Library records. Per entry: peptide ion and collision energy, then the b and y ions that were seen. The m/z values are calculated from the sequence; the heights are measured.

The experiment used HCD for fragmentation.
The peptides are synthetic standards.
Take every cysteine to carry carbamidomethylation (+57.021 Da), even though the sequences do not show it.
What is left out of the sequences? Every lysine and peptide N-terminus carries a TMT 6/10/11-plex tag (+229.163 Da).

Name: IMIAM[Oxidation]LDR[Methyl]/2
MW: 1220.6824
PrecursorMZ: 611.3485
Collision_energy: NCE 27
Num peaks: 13
189.135 100 y1+
304.162 1 y2+
343.254 37 b1+
417.246 3 y3+
474.295 16 b2+
587.379 17 b3+
635.318 7 y5+
658.416 12 b4+
748.402 5 y6+
805.451 5 b5+
879.443 13 y7+
918.535 3 b6+
1033.562 26 b7+

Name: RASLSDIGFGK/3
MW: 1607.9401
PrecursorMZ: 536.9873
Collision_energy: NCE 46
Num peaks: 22
193.639 6 b1++
272.674 10 b3++
329.216 3 b4++
372.732 11 b5++
376.276 16 y1+
386.271 7 b1+
430.245 100 b6++
433.297 72 y2+
457.308 1 b2+
486.787 1 b7++
515.298 4 b8++
544.340 5 b3+
580.366 16 y3+
637.387 39 y4+
657.424 4 b4+
744.457 6 b5+
750.471 5 y5+
859.484 35 b6+
865.498 1 y6+
972.568 2 b7+
1029.589 4 b8+
1152.646 1 y9+

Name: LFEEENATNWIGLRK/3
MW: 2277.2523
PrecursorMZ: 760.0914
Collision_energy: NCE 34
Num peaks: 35
343.254 100 b1+
351.745 9 y4++
376.276 70 y1+
408.287 6 y5++
490.323 43 b2+
501.327 25 y6++
532.377 6 y2+
558.348 10 y7++
608.872 11 y8++
619.365 59 b3+
644.390 16 y9++
701.412 33 y10++
702.482 42 y4+
748.408 58 b4+
765.933 21 y11++
815.566 26 y5+
830.454 26 y12++
877.450 68 b5+
894.976 26 y13++
951.999 10 b14++
968.510 74 y14++
991.493 44 b6+
1001.646 22 y6+
1115.689 25 y7+
1163.578 17 b8+
1216.736 23 y8+
1277.621 37 b9+
1287.773 14 y9+
1401.816 17 y10+
1463.700 6 b10+
1530.859 11 y11+
1633.806 7 b12+
1659.902 9 y12+
1746.890 4 b13+
1788.944 6 y13+

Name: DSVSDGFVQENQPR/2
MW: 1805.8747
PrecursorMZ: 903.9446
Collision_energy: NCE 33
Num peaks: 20
175.119 21 y1+
272.172 36 y2+
345.197 33 b1+
432.229 41 b2+
514.273 31 y4+
531.298 10 b3+
618.330 8 b4+
643.316 8 y5+
733.357 74 b5+
771.374 8 y6+
790.378 10 b6+
870.443 8 y7+
937.446 38 b7+
1036.515 28 b8+
1074.533 100 y9+
1189.560 8 y10+
1276.592 31 y11+
1293.616 18 b10+
1375.660 8 y12+
1462.692 28 y13+

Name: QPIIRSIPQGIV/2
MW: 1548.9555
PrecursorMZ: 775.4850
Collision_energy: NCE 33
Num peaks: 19
231.170 5 y2+
358.229 100 b1+
455.282 3 b2+
462.795 5 b6++
513.303 27 y5+
519.337 10 b7++
567.863 6 b8++
568.366 7 b3+
626.387 3 y6+
631.893 14 b9++
660.404 30 b10++
681.450 6 b4+
716.945 45 b11++
869.520 5 y8+
982.604 3 y9+
1037.667 12 b7+
1192.741 87 y11+
1262.778 2 b9+
1319.800 2 b10+

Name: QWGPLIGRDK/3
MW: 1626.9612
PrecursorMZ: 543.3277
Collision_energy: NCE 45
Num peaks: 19
352.716 3 y4++
358.229 68 b1+
376.276 60 y1+
465.800 2 y6++
491.303 27 y2+
514.327 5 y7++
542.837 9 y8++
544.308 26 b2+
601.330 100 b3+
635.877 16 y9++
698.382 10 b4+
704.425 6 y4+
811.466 20 b5+
817.509 4 y5+
924.550 4 b6+
981.572 3 b7+
1027.646 6 y7+
1084.668 13 y8+
1270.747 6 y9+

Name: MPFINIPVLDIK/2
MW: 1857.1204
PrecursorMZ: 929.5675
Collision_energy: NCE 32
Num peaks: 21
361.211 96 b1+
376.276 26 y1+
457.300 2 y6++
458.263 4 b2+
489.360 70 y2+
604.387 15 y3+
605.332 12 b3+
717.471 12 y4+
718.416 18 b4+
749.466 8 y11++
816.539 3 y5+
832.459 37 b5+
913.592 100 y6+
945.543 41 b6+
1026.676 10 y7+
1140.719 16 y8+
1253.803 5 y9+
1369.775 15 b10+
1400.871 2 y10+
1482.859 2 b11+
1497.924 29 y11+

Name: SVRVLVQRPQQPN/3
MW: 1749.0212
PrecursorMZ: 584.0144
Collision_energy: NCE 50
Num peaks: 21
133.061 42 y1+
230.114 100 y2+
286.690 70 b3++
317.202 70 b1+
336.224 15 b4++
358.172 2 y3+
392.766 44 b5++
416.271 52 b2+
442.300 49 b6++
506.329 49 b7++
572.372 6 b3+
583.283 2 y5+
584.380 4 b8++
632.906 17 b9++
671.440 2 b4+
696.935 7 b10++
784.524 7 b5+
883.593 7 b6+
1011.651 9 b7+
1079.596 4 y9+
1178.664 1 y10+

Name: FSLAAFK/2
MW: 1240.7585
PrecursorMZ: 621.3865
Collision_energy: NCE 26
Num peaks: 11
376.276 51 y1+
377.239 94 b1+
464.271 51 b2+
523.344 56 y2+
577.355 86 b3+
594.381 81 y3+
648.392 77 b4+
665.418 100 y4+
719.429 63 b5+
778.502 37 y5+
865.534 94 y6+

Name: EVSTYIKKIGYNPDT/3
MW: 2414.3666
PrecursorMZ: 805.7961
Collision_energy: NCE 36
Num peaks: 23
120.066 7 y1+
235.092 12 y2+
332.145 85 y3+
359.213 100 b1+
446.188 14 y4+
458.281 44 b2+
545.313 22 b3+
640.387 36 b7++
646.361 25 b4+
747.440 8 y9++
803.982 7 y10++
809.424 25 b5+
819.016 32 b8++
875.558 15 b9++
885.514 5 y11++
904.068 19 b10++
922.508 25 b6+
979.554 10 y13++
985.600 10 b11++
1029.088 17 y14++
1042.622 34 b12++
1136.615 8 y8+
1279.766 7 b7+

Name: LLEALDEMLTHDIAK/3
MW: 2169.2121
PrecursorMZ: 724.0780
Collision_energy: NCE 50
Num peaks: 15
343.254 69 b1+
376.276 41 y1+
406.745 2 y5++
447.313 47 y2+
456.338 45 b2+
560.397 29 y3+
585.381 100 b3+
656.418 81 b4+
675.424 25 y4+
769.502 20 b5+
812.483 7 y5+
884.529 82 b6+
913.530 1 y6+
1013.572 26 b7+
1144.612 4 b8+